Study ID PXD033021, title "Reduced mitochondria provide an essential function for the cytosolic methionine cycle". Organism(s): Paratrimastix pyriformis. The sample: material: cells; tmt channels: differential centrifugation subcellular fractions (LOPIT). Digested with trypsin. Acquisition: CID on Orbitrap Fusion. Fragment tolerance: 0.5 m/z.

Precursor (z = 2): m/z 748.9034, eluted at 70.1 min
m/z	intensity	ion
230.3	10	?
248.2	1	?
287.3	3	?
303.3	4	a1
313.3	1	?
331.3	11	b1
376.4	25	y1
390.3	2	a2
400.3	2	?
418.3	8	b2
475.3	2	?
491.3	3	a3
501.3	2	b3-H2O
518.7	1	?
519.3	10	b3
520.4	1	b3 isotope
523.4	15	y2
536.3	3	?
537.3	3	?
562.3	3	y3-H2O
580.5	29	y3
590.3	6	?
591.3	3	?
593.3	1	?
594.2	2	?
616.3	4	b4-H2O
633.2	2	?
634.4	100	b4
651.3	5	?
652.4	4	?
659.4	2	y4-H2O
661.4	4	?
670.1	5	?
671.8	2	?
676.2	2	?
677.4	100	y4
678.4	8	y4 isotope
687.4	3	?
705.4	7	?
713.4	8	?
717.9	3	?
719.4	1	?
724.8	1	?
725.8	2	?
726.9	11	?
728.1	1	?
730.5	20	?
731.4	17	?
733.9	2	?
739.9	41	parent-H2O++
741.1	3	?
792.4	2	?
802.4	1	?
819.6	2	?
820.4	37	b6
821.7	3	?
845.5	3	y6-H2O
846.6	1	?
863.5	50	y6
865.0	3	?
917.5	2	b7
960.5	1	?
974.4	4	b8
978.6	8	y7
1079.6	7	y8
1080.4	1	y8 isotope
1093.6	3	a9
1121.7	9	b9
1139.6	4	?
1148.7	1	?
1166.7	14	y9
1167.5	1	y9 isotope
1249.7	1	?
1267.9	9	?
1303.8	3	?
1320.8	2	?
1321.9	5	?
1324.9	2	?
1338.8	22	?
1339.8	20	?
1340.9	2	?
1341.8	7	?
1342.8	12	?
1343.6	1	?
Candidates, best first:
#1 (tmt)-TSTDDAPGFK(tmt)	0.90
#2 (tmt)-TSTDADPGFK(tmt)	0.10
The peaks leave doubt about the order of one residue pair.
PTMs: a TMT 6/10/11-plex tag on the N-terminus and a TMT 6/10/11-plex tag on K10
Formula: C60[13C]8H107N13[15N]2O22
Theoretical neutral mass: 1495.7924 Da
Mass error: -0.1 ppm
Matched intensity: 67%
Protein match: Protein transport protein Sec61 subunit beta (PAPYR_7685, A0ABQ8UJI8)
Residues: 653-662
Residues whose order the peaks leave open: D5-A6